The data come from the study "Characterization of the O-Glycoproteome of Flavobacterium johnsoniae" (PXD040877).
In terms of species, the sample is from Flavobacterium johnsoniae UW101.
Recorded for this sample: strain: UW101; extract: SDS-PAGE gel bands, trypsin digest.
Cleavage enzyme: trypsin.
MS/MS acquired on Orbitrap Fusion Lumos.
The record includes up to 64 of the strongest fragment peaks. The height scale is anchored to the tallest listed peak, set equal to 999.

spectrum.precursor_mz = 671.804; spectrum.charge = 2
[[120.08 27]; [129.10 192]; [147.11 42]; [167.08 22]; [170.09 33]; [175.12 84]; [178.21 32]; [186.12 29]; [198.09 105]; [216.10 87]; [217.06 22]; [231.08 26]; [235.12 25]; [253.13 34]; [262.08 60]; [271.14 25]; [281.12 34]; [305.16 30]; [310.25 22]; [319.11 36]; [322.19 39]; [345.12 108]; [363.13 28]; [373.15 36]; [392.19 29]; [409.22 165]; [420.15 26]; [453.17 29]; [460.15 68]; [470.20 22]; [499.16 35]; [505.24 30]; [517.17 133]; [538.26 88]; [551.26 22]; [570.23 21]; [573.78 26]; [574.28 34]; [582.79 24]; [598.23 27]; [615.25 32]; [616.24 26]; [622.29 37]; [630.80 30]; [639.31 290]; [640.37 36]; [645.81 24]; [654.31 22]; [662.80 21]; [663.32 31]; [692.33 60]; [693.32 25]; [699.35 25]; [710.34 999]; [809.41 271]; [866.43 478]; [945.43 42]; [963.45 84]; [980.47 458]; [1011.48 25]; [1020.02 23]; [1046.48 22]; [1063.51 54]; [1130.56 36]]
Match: GGTM[+15.9949]NGVATESFR
Assignment confidence: high
Monoisotopic mass: 1341.5983 Da | Cleavages seen: 10 of 12 | From protein: RagB/SusD domain protein (Fjoh_1406, A5FK32) | Position in protein: 500-512 | Organism: Flavobacterium johnsoniae | Order not shown by the fragments: G1-T3
Annotated peaks:
* 120.08 = imm F
* 175.12 = y1
* 198.09 = b3-H2O
* 216.10 = b3
* 262.08 = int(M[+15.9949]N)
* 271.14 = int(NGV)
* 305.16 = y2-NH3
* 319.11 = int(M[+15.9949]NG)
* 322.19 = y2
* 345.12 = b4-H2O
* 363.13 = b4
* 392.19 = y3-NH3
* 409.22 = y3
* 420.15 = int(GTM[+15.9949]N)
* 460.15 = b5-NH3
* 470.20 = b6-CH4SO
* 517.17 = b6-NH3
* 538.26 = y4
* 615.25 = b7-H2O
* 616.24 = b7-NH3
* 622.29 = y5-NH3
* 639.31 = y5
* 662.80 = prec-H2O 2+
* 692.33 = y6-H2O
* 693.32 = y6-NH3
* 710.34 = y6
* 809.41 = y7
* 866.43 = y8
* 963.45 = y9-NH3
* 980.47 = y9
* 1063.51 = y10-CH4SO